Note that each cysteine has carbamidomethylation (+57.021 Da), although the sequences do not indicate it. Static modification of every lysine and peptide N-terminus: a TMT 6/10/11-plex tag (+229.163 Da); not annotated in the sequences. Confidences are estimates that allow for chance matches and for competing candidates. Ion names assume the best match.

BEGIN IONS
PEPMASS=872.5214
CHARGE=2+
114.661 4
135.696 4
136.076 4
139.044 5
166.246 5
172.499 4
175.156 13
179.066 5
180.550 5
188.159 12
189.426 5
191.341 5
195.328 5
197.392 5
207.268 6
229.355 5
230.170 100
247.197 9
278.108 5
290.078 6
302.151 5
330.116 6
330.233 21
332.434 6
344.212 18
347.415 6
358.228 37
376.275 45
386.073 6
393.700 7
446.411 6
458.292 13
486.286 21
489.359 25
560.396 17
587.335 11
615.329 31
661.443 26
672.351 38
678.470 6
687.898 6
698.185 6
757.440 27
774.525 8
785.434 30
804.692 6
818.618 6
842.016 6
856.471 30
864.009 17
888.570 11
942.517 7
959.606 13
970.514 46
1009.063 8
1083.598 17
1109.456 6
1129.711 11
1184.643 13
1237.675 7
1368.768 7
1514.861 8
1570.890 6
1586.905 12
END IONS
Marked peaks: y1 at 376.275; y2 at 489.359; y3 at 560.396; y4 at 661.443; y5 at 774.525; y6 at 888.570; y7 at 959.606; y9 at 1129.711; b1 at 358.228; b2 at 486.286; b3 at 615.329; b4 at 672.351; b5 at 785.434; b6 at 856.471; b7 at 970.514; b8 at 1083.598; b9 at 1184.643; b11 at 1368.768; b10-H2O at 1237.675; a1 at 330.233; a2 at 458.292; a3 at 587.335; a5 at 757.440; a7 at 942.517; prec-NH3++ at 864.009; cleaved tag at 230.170
Matches:
- QQEGIANITALK - 0.99
Mods: only the fixed ones | Molecular formula: C71[13C]8H136N18[15N]2O23 | Mass error: -0.8 ppm | Bonds covered: 11 of 11 | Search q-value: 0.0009 | Source protein: Spectrin alpha chain, non-erythrocytic 1 (Sptan1, P16546) | Position in protein: 2029-2040 | Protein's organism: Mus musculus | Neutral mass: 1743.028 Da | Termini: one end was not made by the enzyme | Order taken from the database: none

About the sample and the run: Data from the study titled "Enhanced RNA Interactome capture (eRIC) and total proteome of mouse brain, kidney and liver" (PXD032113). Taxonomy: Mus musculus. Recorded for this sample: strain: C57BL/6J; genotype: wild type. Cleaved with trypsin. For these measurements the instrument was Orbitrap Fusion Lumos.